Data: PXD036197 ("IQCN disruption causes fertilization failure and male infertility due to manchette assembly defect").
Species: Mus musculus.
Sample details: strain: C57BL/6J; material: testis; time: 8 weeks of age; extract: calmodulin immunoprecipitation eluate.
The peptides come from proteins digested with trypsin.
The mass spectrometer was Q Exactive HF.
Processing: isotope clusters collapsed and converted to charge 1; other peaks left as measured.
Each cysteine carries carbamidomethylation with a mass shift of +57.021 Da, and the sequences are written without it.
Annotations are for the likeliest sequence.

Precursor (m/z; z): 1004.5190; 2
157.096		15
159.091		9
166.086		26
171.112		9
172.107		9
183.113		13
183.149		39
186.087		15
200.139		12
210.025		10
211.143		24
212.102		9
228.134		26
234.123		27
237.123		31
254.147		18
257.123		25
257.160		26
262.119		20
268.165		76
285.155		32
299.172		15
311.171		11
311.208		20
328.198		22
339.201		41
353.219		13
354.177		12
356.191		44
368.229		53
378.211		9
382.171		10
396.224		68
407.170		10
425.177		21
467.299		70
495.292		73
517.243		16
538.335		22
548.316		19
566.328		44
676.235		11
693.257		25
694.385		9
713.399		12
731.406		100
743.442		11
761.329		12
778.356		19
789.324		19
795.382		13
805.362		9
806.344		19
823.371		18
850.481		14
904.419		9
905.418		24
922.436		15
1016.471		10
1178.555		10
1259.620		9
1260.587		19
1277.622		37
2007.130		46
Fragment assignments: y8 (731.41), internal PLG (268.17), internal PLGAGV (495.29), internal AQVP (396.22), internal VGAQ (356.19), internal PLGA (339.20), b13 (1277.62), internal NGI (285.16), y2 (237.12), a2 (234.12), internal VGA (228.13), y1 (166.09), internal GAQ (257.12), b7-NH3 (693.26), b9-NH3 (905.42), b3 (425.18), b2 (262.12), b8-NH3 (806.34), b13-NH3 (1260.59), b8 (823.37), internal GAG (186.09), b9 (922.44), internal AQV (299.17), b12 (1178.56), b3-H2O (407.17), b13-H2O (1259.62), b8-H2O (805.36)
Peptide matches: {"NFYGGNGIVGAQVPLGAGVAF": "90%"}
Modifications: none
Intensity explained: 54%
Organism: Mus musculus
Order not shown by the fragments: N1-F2, G4-I8, G10-Q12, P14-V19